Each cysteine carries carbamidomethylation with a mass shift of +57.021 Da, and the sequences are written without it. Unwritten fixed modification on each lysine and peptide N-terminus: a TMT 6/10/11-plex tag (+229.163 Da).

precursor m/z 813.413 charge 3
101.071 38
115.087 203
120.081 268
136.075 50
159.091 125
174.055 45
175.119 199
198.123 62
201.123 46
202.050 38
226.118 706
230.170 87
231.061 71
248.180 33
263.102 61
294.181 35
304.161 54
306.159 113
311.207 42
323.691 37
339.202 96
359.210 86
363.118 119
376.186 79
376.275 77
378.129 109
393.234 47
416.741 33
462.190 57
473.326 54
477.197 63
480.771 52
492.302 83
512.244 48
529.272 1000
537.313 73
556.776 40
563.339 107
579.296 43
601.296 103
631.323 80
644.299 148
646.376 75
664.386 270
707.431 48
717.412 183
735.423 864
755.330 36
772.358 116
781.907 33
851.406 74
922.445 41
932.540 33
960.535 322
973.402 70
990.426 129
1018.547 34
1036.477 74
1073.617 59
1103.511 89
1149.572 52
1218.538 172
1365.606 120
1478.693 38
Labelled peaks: 175.119 (y(1)); 304.161 (y(2)); 529.272 (y(4)); 644.299 (y(5)); 772.358 (y(6)); 990.426 (y(7)); 1103.511 (y(8)); 1218.538 (y(9)); 1365.606 (y(10)); 1478.693 (y(11)); 393.234 (b(1)); 492.302 (b(2)); 563.339 (b(3)); 664.386 (b(4)); 735.423 (b(5)); 960.535 (b(7)); 1073.617 (b(8)); 512.244 (y(4)-NH3); 755.330 (y(6)-NH3); 973.402 (y(7)-NH3); 646.376 (b(4)-H2O); 717.412 (b(5)-H2O); 707.431 (a(5)); 932.540 (a(7)); 198.123 (int. PQ-CO); 226.118 (int. PQ); 263.102 (int. FD); 339.202 (int. PQI); 376.186 (int. IFD); 601.296 (int. PQIFD); 101.071 (Q immonium); 120.081 (F immonium); 136.075 (Y immonium); 159.091 (W immonium); 230.170 (whole tag)
Rank 1: YVATAPQIFDLW[Dioxidation]QDPQER (prob. 0.90)
Calculated mass: 2437.2117 Da
Explained intensity: 76%
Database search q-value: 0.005
Order not shown by the fragments: P6-Q7, P15-Q16

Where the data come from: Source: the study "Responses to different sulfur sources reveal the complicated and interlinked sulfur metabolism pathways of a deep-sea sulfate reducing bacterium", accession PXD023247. The sample was prepared from Oceanidesulfovibrio marinus. The protease used was trypsin. Setup: Q Exactive Plus, HCD.